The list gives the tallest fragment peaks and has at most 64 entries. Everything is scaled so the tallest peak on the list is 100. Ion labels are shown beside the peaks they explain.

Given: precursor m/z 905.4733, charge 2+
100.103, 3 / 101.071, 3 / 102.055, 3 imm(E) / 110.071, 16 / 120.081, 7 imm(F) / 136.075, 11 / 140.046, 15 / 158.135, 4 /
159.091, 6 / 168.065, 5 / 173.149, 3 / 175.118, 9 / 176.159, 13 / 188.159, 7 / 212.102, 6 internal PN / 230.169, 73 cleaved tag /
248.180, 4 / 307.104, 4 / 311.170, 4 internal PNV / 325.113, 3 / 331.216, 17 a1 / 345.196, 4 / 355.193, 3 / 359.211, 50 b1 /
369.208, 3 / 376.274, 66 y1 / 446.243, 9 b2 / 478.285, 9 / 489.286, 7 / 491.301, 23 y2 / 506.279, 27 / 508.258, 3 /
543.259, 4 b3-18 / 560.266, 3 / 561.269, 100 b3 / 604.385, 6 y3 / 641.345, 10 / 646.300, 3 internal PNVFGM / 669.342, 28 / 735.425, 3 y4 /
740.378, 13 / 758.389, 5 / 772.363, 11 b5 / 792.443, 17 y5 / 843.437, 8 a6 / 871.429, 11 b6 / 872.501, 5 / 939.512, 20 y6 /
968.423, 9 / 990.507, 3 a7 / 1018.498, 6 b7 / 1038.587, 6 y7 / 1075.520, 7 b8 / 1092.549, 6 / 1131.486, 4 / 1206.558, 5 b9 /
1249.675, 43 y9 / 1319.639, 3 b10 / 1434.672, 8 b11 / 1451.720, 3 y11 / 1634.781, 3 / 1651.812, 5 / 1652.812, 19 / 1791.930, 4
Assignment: (tmt)-ESDPNVFGMIDK(tmt) (prob. 0.99)
Theoretical neutral mass: 1808.9384 Da | Backbone bonds with an ion: 10 of 11 | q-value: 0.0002 | From protein: peptidylprolyl isomerase (NEMVEDRAFT_v1g236459, A7RLX5) | Protein positions: 137-148 | Precursor neutral mass: 1808.932 Da | Order not fixed by the main ion series: P4-N5

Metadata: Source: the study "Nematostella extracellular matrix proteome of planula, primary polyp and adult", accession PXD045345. The sample material stems from Nematostella vectensis. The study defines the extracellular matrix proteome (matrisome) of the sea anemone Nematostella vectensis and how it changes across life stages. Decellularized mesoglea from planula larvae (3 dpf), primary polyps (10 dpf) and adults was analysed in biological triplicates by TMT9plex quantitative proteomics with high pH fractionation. Sample conditions: material: decellularized mesoglea (extracellular matrix). Enzyme used for proteolysis: trypsin. What were the spectra measured on? Q Exactive.